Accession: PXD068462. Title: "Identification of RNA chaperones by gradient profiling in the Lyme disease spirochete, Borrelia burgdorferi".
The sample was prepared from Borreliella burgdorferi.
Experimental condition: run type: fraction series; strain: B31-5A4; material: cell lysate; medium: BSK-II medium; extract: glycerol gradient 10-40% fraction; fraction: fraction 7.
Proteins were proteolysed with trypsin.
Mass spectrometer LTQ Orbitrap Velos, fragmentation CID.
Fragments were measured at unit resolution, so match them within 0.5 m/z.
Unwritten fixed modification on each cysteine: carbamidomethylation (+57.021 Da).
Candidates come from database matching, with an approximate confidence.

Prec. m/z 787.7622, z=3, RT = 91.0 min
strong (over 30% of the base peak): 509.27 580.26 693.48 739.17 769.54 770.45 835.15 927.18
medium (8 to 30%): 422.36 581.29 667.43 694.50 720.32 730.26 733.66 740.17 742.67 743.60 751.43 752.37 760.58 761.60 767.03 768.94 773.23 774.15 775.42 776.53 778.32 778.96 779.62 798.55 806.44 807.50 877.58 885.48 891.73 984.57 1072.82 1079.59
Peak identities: 422.36 y4; 509.27 y5; 580.26 y6; 581.29 y6 M+1; 667.43 b7-H2O; 693.48 y7; 694.50 y7 M+1; 739.17 y15 2+; 769.54 b16-H2O 2+; 778.32 b16 2+; 798.55 b8; 806.44 y8; 807.50 y8 M+1; 835.15 b17 2+; 877.58 y9; 885.48 b9; 891.73 b18 2+; 927.18 b19 2+; 1072.82 b22 2+
Proposed sequence: SVVGNDLLSPTLSNSAILASFGAK
Conf.: probable
Elemental formula: C104H173N27O35 | Theoretical neutral mass: 2360.2587 Da | Share of listed intensity explained: 55% | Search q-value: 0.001 | Precursor neutral mass: 2360.265 Da | Order taken from the database: S1-L8, P10-S15, F21-G22, A23-K24